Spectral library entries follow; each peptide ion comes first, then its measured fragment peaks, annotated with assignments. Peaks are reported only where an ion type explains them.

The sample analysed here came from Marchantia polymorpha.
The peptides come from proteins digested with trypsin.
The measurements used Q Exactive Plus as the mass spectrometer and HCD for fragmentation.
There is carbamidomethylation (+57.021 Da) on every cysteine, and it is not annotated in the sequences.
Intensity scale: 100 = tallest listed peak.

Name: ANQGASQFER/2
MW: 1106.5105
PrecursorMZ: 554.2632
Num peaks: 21
101.07 30 imm Q
158.09 9 a2
169.06 21 b2-NH3
175.12 29 y1
186.09 37 b2
243.11 9 internal NQ
297.12 10 b3-NH3
304.16 12 y2
314.14 8 b3
354.14 12 b4-NH3
371.17 5 b4
451.23 23 y3
452.72 45 y8-H2O++
545.75 6 prec-NH3++
579.29 18 y4
649.29 4 y5-NH3
666.32 56 y5
737.36 27 y6
794.38 100 y7
905.41 18 y8-NH3
922.44 29 y8
Estimated probability: 0.99

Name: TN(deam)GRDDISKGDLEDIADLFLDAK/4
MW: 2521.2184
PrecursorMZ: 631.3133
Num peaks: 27
102.06 4 imm E
120.08 22 imm F
129.10 7 y1-H2O
147.11 6 y1
201.12 12 y2-NH3
218.15 16 y2
229.12 9 internal DI
300.15 5 internal DIA
333.17 9 y3
376.18 7 internal DLF
446.26 16 y4
506.56 6 b14+++
580.76 5 b11++
593.33 28 y5
637.30 4 b12++
660.26 5 b6
701.82 8 b13++
706.41 14 y6
750.33 5 b14-H2O++
759.34 100 b14++
773.34 6 b7
815.88 9 b15++
821.44 22 y7
860.37 7 b8
874.47 5 y8-H2O
892.47 21 y8
908.91 17 b17++
Estimated probability: 0.90

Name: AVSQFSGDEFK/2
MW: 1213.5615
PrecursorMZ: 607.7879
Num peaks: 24
101.07 9 imm Q
102.06 8 imm E
120.08 14 imm F
129.10 11 y1-H2O
130.09 8 y1-NH3
143.12 100 a2
147.11 16 y1
171.11 46 b2
198.09 5 internal SQ-H2O
216.10 42 internal SQ
240.13 4 b3-H2O
258.14 8 b3
294.18 16 y2
363.17 4 internal SQF
405.21 6 y3-H2O
423.22 6 y3
470.21 6 y8-H2O++
538.25 4 y4
595.27 12 y5
682.30 39 y6
829.37 68 y7
940.39 13 y8-NH3
957.43 8 y8
1044.46 63 y9
Estimated probability: 0.99

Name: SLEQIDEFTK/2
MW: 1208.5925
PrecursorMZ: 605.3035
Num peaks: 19
102.06 6 imm E
120.08 5 imm F
129.10 8 y1-H2O
130.09 7 y1-NH3
147.11 11 y1
173.13 100 a2
201.12 35 b2
240.10 13 internal EQ-H2O
248.16 9 y2
258.11 6 internal EQ
330.17 7 b3
395.23 11 y3
524.27 8 y4
639.30 22 y5
752.38 27 y6
863.41 11 y7-NH3
880.44 16 y7
991.47 9 y8-H2O
1009.48 31 y8
Estimated probability: 0.99

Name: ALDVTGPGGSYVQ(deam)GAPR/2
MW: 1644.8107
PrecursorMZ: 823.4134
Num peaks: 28
136.08 14 imm Y
157.13 19 a2
185.13 24 b2
187.11 17 internal DV-CO
201.12 8 internal VT
215.10 8 internal DV
229.12 11 internal LD
272.17 20 y2
300.15 98 b3
316.15 11 internal DVT
371.23 19 a4
399.22 12 b4
400.23 23 y4
500.27 14 b5
529.27 15 y5
545.27 30 y11++
557.29 9 b6
573.78 18 y12++
624.30 9 y13++
628.34 8 y6
791.40 11 y7
814.41 7 prec-H2O++
878.43 11 y8
935.46 17 y9
992.48 12 y10
1089.53 92 y11
1146.55 100 y12
1247.60 76 y13
Estimated probability: 0.99